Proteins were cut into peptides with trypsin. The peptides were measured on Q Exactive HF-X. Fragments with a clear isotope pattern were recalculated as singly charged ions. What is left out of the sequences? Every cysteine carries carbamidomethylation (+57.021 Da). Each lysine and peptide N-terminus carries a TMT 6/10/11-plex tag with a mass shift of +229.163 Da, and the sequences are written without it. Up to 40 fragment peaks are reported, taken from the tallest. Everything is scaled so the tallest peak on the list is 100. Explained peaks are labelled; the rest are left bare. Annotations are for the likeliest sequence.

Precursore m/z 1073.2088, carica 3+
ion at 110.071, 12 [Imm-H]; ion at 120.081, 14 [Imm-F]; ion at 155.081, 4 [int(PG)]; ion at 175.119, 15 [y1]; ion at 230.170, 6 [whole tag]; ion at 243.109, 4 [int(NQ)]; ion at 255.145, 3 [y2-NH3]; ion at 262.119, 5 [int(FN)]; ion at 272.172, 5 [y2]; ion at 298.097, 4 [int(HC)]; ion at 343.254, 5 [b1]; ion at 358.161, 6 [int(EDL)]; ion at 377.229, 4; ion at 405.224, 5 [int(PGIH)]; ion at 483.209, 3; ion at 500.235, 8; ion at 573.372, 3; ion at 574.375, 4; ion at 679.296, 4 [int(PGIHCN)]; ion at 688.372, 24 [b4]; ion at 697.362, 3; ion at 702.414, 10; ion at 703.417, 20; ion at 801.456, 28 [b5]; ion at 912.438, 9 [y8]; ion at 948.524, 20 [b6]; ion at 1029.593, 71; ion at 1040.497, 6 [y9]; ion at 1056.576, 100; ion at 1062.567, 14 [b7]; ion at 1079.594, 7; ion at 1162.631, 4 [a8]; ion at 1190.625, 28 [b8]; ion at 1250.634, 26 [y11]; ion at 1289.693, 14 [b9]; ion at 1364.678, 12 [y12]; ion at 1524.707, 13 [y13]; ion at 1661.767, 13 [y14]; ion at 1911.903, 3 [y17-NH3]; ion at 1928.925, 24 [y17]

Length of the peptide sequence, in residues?
26 residues.

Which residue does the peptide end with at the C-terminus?
Arginine, R.

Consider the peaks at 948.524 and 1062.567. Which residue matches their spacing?
Subtraction gives 114.043, which matches the residue mass of asparagine (N) (114.043).

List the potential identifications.
LTEDLFNQVPGIHCNPLQGAMYAFPR
Estimated confidence: near certain, 99%

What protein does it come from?
Alanine aminotransferase 2 (GPT2, Q8TD30), residues 419 to 444.

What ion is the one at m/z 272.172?
m/z 272.172 is assigned as y2, that is, the last 2 residues (PR), charge 1+.

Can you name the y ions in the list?
y1, y2, y8, y9, y11, y12, y13, y14 and y17.